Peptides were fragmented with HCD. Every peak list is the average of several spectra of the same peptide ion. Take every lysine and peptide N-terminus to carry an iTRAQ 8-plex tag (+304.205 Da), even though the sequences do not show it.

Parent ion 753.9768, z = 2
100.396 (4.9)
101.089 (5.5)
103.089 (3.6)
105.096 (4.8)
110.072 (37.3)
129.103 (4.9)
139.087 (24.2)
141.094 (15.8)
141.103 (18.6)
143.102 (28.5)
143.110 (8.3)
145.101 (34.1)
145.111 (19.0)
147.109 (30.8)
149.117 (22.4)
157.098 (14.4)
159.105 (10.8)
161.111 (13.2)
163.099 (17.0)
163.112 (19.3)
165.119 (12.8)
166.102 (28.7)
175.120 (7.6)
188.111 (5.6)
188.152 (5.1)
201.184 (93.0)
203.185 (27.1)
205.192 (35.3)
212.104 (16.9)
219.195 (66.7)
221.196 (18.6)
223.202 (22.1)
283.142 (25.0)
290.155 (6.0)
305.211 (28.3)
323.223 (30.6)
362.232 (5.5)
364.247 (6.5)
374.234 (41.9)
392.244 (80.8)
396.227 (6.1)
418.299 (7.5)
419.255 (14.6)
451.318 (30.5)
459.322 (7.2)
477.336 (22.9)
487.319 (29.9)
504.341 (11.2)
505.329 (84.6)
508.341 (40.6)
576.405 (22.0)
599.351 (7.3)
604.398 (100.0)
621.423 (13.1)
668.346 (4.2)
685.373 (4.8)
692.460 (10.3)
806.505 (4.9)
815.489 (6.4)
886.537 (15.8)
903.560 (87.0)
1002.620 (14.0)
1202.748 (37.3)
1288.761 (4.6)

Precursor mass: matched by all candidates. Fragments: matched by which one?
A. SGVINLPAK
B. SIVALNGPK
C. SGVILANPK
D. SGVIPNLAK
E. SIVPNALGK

Result: E, SIVPNALGK. Matched b and y ion counts: 2 for A, 6 for B, 2 for C, 2 for D and 12 for E.

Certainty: 99%
Ions assigned:
283.142 → int(PNA)
305.211 → whole tag
364.247 → a1
392.244 → b1
396.227 → int(PNAL)
451.318 → y1
477.336 → a2
487.319 → b2-H2O
505.329 → b2
508.341 → y2
576.405 → a3
604.398 → b3
621.423 → y3
692.460 → y4
806.505 → y5
815.489 → b5
886.537 → b6
903.560 → y6
1002.620 → y7